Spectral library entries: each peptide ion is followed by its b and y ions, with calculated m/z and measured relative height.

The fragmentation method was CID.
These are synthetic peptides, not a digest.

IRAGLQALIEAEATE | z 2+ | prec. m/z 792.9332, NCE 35
* 249.108:7 <y(2)>
* 270.192:2 <b(2)>
* 320.145:5 <y(3)>
* 341.230:1 <b(3)>
* 398.251:2 <b(4)>
* 412.261:1 <b(8)(2+)>
* 449.188:5 <y(4)>
* 468.803:2 <b(9)(2+)>
* 511.335:5 <b(5)>
* 520.225:12 <y(5)>
* 533.324:4 <b(10)(2+)>
* 568.843:5 <b(11)(2+)>
* 633.364:20 <b(12)(2+)>
* 639.394:14 <b(6)>
* 649.268:32 <y(6)>
* 668.883:20 <b(13)(2+)>
* 710.431:53 <b(7)>
* 719.407:37 <b(14)(2+)>
* 736.391:3 <y(14)(2+)>
* 762.352:22 <y(7)>
* 823.515:43 <b(8)>
* 875.436:4 <y(8)>
* 936.599:100 <b(9)>
* 946.473:6 <y(9)>
* 1065.641:45 <b(10)>
* 1074.531:3 <y(10)>
* 1136.679:31 <b(11)>
* 1187.615:1 <y(11)>
* 1244.637:1 <y(12)>
* 1265.721:34 <b(12)>
* 1315.674:3 <y(13)>
* 1336.758:32 <b(13)>
* 1437.806:1 <b(14)>
* 1471.775:1 <y(14)>

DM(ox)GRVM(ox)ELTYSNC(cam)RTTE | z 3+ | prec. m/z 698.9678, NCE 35
* 249.108:7 <y(2)>
* 263.070:20 <b(2)>
* 288.134:3 <b(5)(2+)>
* 320.091:2 <b(3)>
* 350.156:4 <y(3)>
* 390.669:3 <y(6)(2+)>
* 426.173:7 <b(7)(2+)>
* 434.185:7 <y(7)(2+)>
* 476.192:5 <b(4)>
* 482.715:32 <b(8)(2+)>
* 506.257:20 <y(4)>
* 515.717:19 <y(8)(2+)>
* 533.239:45 <b(9)(2+)>
* 566.240:9 <y(9)(2+)>
* 575.261:21 <b(5)>
* 614.770:24 <b(10)(2+)>
* 658.286:39 <b(11)(2+)>
* 666.288:23 <y(5)>
* 687.304:100 <y(11)(2+)>
* 715.308:7 <b(12)(2+)>
* 722.296:4 <b(6)>
* 780.331:26 <y(6)>
* 795.323:18 <b(13)(2+)>
* 810.356:3 <y(13)(2+)>
* 851.339:11 <b(7)>
* 867.362:42 <y(7)>
* 873.374:37 <b(14)(2+)>
* 888.406:6 <y(14)(2+)>
* 916.917:9 <y(15)(2+)>
* 923.898:25 <b(15)(2+)>
* 964.423:25 <b(8)>
* 974.422:81 <b(16)(2+)>
* 990.435:1 <y(16)(2+)>
* 1030.426:18 <y(8)>
* 1065.470:12 <b(9)>
* 1131.474:9 <y(9)>
* 1228.534:5 <b(10)>
* 1315.566:1 <b(11)>

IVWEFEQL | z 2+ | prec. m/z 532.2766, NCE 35
* 213.160:22 <b(2)>
* 260.160:23 <y(2)>
* 389.203:32 <y(3)>
* 399.239:25 <b(3)>
* 528.282:2 <b(4)>
* 536.271:1 <y(4)>
* 665.314:16 <y(5)>
* 675.350:43 <b(5)>
* 804.393:48 <b(6)>
* 851.393:24 <y(6)>
* 932.451:100 <b(7)>
* 950.462:2 <y(7)>

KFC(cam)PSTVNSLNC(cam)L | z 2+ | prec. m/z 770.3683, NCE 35
* 276.171:4 <b(2)>
* 292.133:19 <y(2)>
* 361.171:1 <b(6)(2+)>
* 406.175:26 <y(3)>
* 436.201:41 <b(3)>
* 511.242:4 <b(9)(2+)>
* 519.260:9 <y(4)>
* 533.254:2 <b(4)>
* 606.292:19 <y(5)>
* 620.286:12 <b(5)>
* 624.806:6 <b(11)(2+)>
* 704.821:91 <b(12)(2+)>
* 720.334:56 <y(6)>
* 721.334:54 <b(6)>
* 819.403:21 <y(7)>
* 820.402:100 <b(7)>
* 920.451:12 <y(8)>
* 934.445:25 <b(8)>
* 1007.483:3 <y(9)>
* 1021.477:15 <b(9)>
* 1104.535:62 <y(10)>
* 1134.561:60 <b(10)>
* 1248.604:39 <b(11)>
* 1264.566:12 <y(11)>
* 1411.634:2 <y(12)>

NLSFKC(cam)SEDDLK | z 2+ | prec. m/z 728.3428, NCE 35
* 228.134:8 <b(2)>
* 260.197:38 <y(2)>
* 315.166:3 <b(3)>
* 353.666:1 <y(6)(2+)>
* 375.224:21 <y(3)>
* 462.235:2 <b(4)>
* 490.251:14 <y(4)>
* 497.729:4 <y(8)(2+)>
* 541.235:1 <b(9)(2+)>
* 571.263:8 <y(9)(2+)>
* 590.330:4 <b(5)>
* 598.748:3 <b(10)(2+)>
* 614.779:70 <y(10)(2+)>
* 619.293:5 <y(5)>
* 655.290:1 <b(11)(2+)>
* 671.321:15 <y(11)(2+)>
* 706.325:18 <y(6)>
* 750.360:6 <b(6)>
* 837.392:3 <b(7)>
* 866.356:58 <y(7)>
* 966.435:15 <b(8)>
* 994.451:37 <y(8)>
* 1081.462:28 <b(9)>
* 1141.519:32 <y(9)>
* 1196.489:100 <b(10)>
* 1228.551:43 <y(10)>
* 1309.573:20 <b(11)>
* 1341.635:1 <y(11)>

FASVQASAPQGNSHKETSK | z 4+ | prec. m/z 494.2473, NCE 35
* 147.113:1 <y(1)>
* 168.100:1 <y(3)(2+)>
* 219.113:5 <b(2)>
* 234.145:1 <y(2)>
* 296.669:1 <y(5)(2+)>
* 306.145:1 <b(3)>
* 310.826:1 <y(8)(3+)>
* 372.520:48 <y(10)(3+)>
* 404.870:100 <y(11)(3+)>
* 405.213:100 <b(4)>
* 408.714:1 <y(7)(2+)>
* 428.549:8 <y(12)(3+)>
* 457.560:5 <y(13)(3+)>
* 464.235:1 <y(4)>
* 465.736:1 <y(8)(2+)>
* 481.239:4 <y(14)(3+)>
* 523.925:4 <y(15)(3+)>
* 533.272:4 <b(5)>
* 556.948:2 <y(16)(3+)>
* 558.276:1 <y(10)(2+)>
* 592.330:1 <y(5)>
* 604.309:5 <b(6)>
* 606.802:95 <y(11)(2+)>
* 609.638:3 <y(18)(3+)>
* 609.959:3 <b(18)(3+)>
* 642.321:15 <y(12)(2+)>
* 685.837:13 <y(13)(2+)>
* 691.341:3 <b(7)>
* 721.355:12 <y(14)(2+)>
* 729.389:1 <y(6)>
* 762.378:5 <b(8)>
* 785.384:2 <y(15)(2+)>
* 816.421:1 <y(7)>
* 859.431:1 <b(9)>
* 870.919:1 <b(17)(2+)>
* 878.435:1 <y(17)(2+)>
* 930.464:1 <y(8)>
* 987.485:1 <y(9)>
* 987.489:1 <b(10)>

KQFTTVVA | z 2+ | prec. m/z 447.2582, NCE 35
* 189.123:9 <y(2)>
* 253.142:1 <b(4)(2+)>
* 257.161:1 <b(2)>
* 288.192:1 <y(3)>
* 303.666:1 <b(5)(2+)>
* 353.200:7 <b(6)(2+)>
* 389.239:13 <y(4)>
* 402.734:100 <b(7)(2+)>
* 404.229:2 <b(3)>
* 490.287:1 <y(5)>
* 505.277:1 <b(4)>
* 606.325:2 <b(5)>
* 637.356:1 <y(6)>
* 705.393:40 <b(6)>
* 765.414:1 <y(7)>
* 804.461:10 <b(7)>

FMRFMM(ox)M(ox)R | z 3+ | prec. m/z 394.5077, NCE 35
* 175.119:2 <y(1)>
* 218.112:1 <b(3)(2+)>
* 235.099:2 <y(3)(2+)>
* 279.116:5 <b(2)>
* 322.154:4 <y(2)>
* 357.167:6 <b(5)(2+)>
* 430.684:2 <b(6)(2+)>
* 435.217:2 <b(3)>
* 452.204:85 <y(6)(2+)>
* 469.190:9 <y(3)>
* 504.202:1 <b(7)(2+)>
* 517.724:100 <y(7)(2+)>
* 582.286:2 <b(4)>
* 600.230:2 <y(4)>
* 713.326:1 <b(5)>
* 747.299:1 <y(5)>
* 860.362:1 <b(6)>
* 903.400:1 <y(6)>

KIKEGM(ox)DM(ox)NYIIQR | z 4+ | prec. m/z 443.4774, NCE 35
* 152.092:1 <y(2)(2+)>
* 167.113:1 <b(4)(3+)>
* 175.119:1 <y(1)>
* 186.120:1 <b(5)(3+)>
* 208.634:5 <y(3)(2+)>
* 235.132:1 <b(6)(3+)>
* 242.186:1 <b(2)>
* 250.166:1 <b(4)(2+)>
* 265.176:3 <y(4)(2+)>
* 273.474:1 <b(7)(3+)>
* 278.676:1 <b(5)(2+)>
* 303.178:7 <y(2)>
* 322.486:1 <b(8)(3+)>
* 346.708:1 <y(5)(2+)>
* 352.194:1 <b(6)(2+)>
* 360.500:3 <b(9)(3+)>
* 370.281:1 <b(3)>
* 403.730:1 <y(6)(2+)>
* 409.707:1 <b(7)(2+)>
* 414.855:48 <b(10)(3+)>
* 416.262:82 <y(3)>
* 452.549:36 <b(11)(3+)>
* 477.247:1 <y(7)(2+)>
* 483.225:1 <b(8)(2+)>
* 490.244:7 <b(12)(3+)>
* 499.324:1 <b(4)>
* 510.574:1 <y(12)(3+)>
* 529.346:36 <y(4)>
* 534.761:1 <y(8)(2+)>
* 540.247:29 <b(9)(2+)>
* 548.269:2 <y(13)(3+)>
* 556.345:1 <b(5)>
* 608.278:2 <y(9)(2+)>
* 621.778:100 <b(10)(2+)>
* 636.789:1 <y(10)(2+)>
* 678.320:8 <b(11)(2+)>
* 692.409:1 <y(5)>
* 701.310:1 <y(11)(2+)>
* 703.381:1 <b(6)>
* 734.862:1 <b(12)(2+)>
* 765.358:1 <y(12)(2+)>
* 798.892:1 <b(13)(2+)>
* 806.452:1 <y(6)>
* 818.408:1 <b(7)>
* 965.443:1 <b(8)>
* 1079.486:1 <b(9)>

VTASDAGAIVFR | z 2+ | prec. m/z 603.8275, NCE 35
* 175.119:2 <y(1)>
* 201.123:13 <b(2)>
* 272.160:1 <b(3)>
* 322.187:39 <y(2)>
* 359.193:6 <b(4)>
* 367.221:1 <y(7)(2+)>
* 421.256:68 <y(3)>
* 424.735:1 <y(8)(2+)>
* 468.251:2 <y(9)(2+)>
* 474.219:18 <b(5)>
* 503.769:22 <y(10)(2+)>
* 534.340:50 <y(4)>
* 545.257:31 <b(6)>
* 554.293:20 <y(11)(2+)>
* 662.398:100 <y(6)>
* 673.315:18 <b(8)>
* 733.436:51 <y(7)>
* 786.399:25 <b(9)>
* 848.462:36 <y(8)>
* 885.468:16 <b(10)>
* 935.495:44 <y(9)>
* 1006.532:72 <y(10)>
* 1032.536:5 <b(11)>
* 1107.579:5 <y(11)>